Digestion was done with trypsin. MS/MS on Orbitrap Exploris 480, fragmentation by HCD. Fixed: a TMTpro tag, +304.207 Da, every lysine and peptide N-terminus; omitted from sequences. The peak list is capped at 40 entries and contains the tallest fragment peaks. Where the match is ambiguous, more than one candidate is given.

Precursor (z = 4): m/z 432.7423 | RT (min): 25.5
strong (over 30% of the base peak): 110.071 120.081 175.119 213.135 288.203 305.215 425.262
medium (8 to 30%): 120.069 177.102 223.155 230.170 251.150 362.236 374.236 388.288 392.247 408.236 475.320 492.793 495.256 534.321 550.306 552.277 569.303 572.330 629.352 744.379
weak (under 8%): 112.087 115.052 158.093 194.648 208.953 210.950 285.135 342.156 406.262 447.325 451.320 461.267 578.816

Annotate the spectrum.
110.07 → H immonium
112.09 → R-NH3 immonium
120.08 → F immonium
158.09 → y1-NH3
175.12 → y1
213.14 → y3^2+
223.16 → int HI-CO
251.15 → int HI
285.14 → int FH
288.20 → y2
305.22 → whole tag
342.16 → int GFH
392.25 → b1
408.24 → y3-NH3
425.26 → y3
492.79 → b4^2+
495.26 → b2
550.31 → b5^2+
552.28 → b3
572.33 → y4
578.82 → b6^2+
629.35 → y5
744.38 → y6

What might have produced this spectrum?
SCGKDGFHIR, confident

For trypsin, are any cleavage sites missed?
1; cleavage was missed after K4.